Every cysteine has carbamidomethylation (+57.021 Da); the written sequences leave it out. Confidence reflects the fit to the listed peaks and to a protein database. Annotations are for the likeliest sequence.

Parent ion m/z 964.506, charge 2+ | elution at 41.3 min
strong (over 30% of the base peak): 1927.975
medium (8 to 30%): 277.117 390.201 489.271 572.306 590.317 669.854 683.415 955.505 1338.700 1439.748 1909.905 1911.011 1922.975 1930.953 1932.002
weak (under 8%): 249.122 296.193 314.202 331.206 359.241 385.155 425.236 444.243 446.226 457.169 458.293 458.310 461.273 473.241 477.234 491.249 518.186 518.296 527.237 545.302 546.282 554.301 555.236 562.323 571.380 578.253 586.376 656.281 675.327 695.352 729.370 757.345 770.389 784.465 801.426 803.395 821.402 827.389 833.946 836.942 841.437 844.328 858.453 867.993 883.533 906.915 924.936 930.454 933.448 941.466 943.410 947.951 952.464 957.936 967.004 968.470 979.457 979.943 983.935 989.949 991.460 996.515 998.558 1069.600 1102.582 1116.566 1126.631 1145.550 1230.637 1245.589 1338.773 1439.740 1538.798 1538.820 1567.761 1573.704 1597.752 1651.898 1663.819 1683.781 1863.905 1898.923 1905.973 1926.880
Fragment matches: {"y3 +LAR": 359.241, "y4 +V": 458.310, "y6 +GA": 586.376, "y7 +P": 683.415, "y8 +T": 784.465, "y9 +V": 883.533, "y10 +D": 998.558, "y11 +A": 1069.600, "y12 +G": 1126.631, "y14 +PD": 1338.700, "y14++": 669.854, "y15 +T": 1439.748, "y16 +V": 1538.820, "y17 +I": 1651.898, "b2 +FE": 277.117, "b3 +I": 390.201, "b4 +V": 489.271, "b5 +T": 590.317, "b9": 930.454, "b12 +DVT": 1245.589, "b5-H2O": 572.306, "a2": 249.122, "a4": 461.273, "a5": 562.323, "parent-H2O++": 955.505}
Candidate: FEIVTPDGADVTPGAVLAR
Estimated probability: 0.99
Molecular formula: C86H138N22O28; Intensity explained: 39%; Cleavages seen: 13 of 18; Protein's organism: Caulobacter vibrioides; Residues the ladder does not order: F1-E2, P6-D7, G14-A15, L17-R19

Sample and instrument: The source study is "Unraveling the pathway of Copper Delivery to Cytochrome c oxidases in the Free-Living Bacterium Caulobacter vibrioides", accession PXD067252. Origin (species): Caulobacter vibrioides NA1000. Sample conditions: strain: NA1000; material: whole cells. Enzymatic digestion was performed using trypsin. What were the spectra measured on? timsTOF Pro.